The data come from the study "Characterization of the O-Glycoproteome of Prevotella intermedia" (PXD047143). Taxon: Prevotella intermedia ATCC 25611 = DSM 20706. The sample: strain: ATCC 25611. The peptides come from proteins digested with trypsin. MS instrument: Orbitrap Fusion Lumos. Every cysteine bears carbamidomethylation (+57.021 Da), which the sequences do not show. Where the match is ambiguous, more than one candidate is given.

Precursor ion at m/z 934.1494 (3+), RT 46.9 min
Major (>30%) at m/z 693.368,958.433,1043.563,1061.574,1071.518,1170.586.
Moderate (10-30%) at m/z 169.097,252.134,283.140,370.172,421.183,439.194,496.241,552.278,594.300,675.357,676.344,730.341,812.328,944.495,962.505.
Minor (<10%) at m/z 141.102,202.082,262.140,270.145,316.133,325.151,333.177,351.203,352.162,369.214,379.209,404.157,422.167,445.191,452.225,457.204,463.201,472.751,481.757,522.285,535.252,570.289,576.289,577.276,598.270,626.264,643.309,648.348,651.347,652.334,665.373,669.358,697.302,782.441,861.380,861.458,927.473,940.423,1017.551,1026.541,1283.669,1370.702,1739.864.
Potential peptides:
* QLHSQVPATVPANSSIVLPMSFYADK [secure]
PTMs: none | Share of listed intensity explained: 83% | Cleavages seen: 17 of 25 | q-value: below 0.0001 | Precursor neutral mass: 2799.426 Da | Order not fixed by the main ion series: Q1-H3, S4-Q5, P7-A8, P11-S14, D25-K26
Fragment ions:
| m/z | ion |
|---|---|
| 958.433 | y8 |
| 693.368 | b6 |
| 1061.574 | b10 |
| 1071.518 | y9 |
| 1170.586 | y10 |
| 1043.563 | b10-18 |
| 283.140 | int. PAN |
| 676.344 | b6-17 |
| 370.172 | int. PANS |
| 944.495 | b9-18 |
| 496.241 | y4 |
| 675.357 | b6-18 |
| 252.134 | int. PAT-18 |
| 594.300 | b5 |
| 730.341 | y6 |
| 169.097 | int. PA |
| 962.505 | b9 |
| 643.309 | y5 |
| 577.276 | b5-17 |
| 472.751 | b9-18^2 |
| 665.373 | a6 |
| 1283.669 | y11 |
| 270.145 | int. PAT |
| 576.289 | b5-18 |
| 333.177 | y3 |
| 457.204 | int. PANSS |
| 379.209 | b3 |
| 316.133 | int. PMS |
| 452.225 | int. HSQV |
| 141.102 | int. PA-28 |
| 570.289 | int. PANSSI |
| 626.264 | int. PMSFY |
| 463.201 | int. PMSF |
| 697.302 | int. PMSFYA |
| 1370.702 | y12 |
| 861.458 | b8 |
| 262.140 | y2 |
| 522.285 | b10-18^2 |
| 202.082 | int. NS |
| 1739.864 | y16 |
| 481.757 | b9^2 |
| 940.423 | y8-18 |
| 861.380 | y7 |
| 369.214 | int. VPAT |